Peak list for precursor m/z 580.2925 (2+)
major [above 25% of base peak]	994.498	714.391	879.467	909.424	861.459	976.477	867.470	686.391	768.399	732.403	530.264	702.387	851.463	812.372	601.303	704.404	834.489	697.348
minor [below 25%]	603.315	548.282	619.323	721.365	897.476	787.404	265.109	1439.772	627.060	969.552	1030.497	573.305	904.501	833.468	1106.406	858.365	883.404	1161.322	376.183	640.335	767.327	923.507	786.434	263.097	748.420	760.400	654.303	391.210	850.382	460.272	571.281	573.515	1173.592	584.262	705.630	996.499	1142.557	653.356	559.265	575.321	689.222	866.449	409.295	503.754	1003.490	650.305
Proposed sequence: EYVRALFDF
Confidence in the match: 0.99
Mods: none
Formula: C56H78N12O15
Intensity explained: 53%
Bonds covered: 7 of 8
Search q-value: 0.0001
Neutral mass: 1158.570 Da
Order not shown by the fragments: E1-Y2
Interpreted peaks:
ion	m/z
y2-18	263.097
internal LFD	376.183
b4-18	530.264
b4	548.282
p-18^2	571.281
b5-18	601.303
b5	619.323
a6	704.404
b6-18	714.391
b6	732.403
y6	768.399
b7-18	861.459
y7	867.470
b7	879.467
b8-18	976.477
b8	994.498

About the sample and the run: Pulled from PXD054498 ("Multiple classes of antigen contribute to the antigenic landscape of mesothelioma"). Sample from Homo sapiens. Recorded for this sample: material: pleural effusion cells; clinical group: epithelioid malignant pleural mesothelioma; extract: HLA class I peptides (W6/32 immunoprecipitation). The peptides were measured without protease digestion. Acquisition was done on Bruker Daltonics timsTOF series.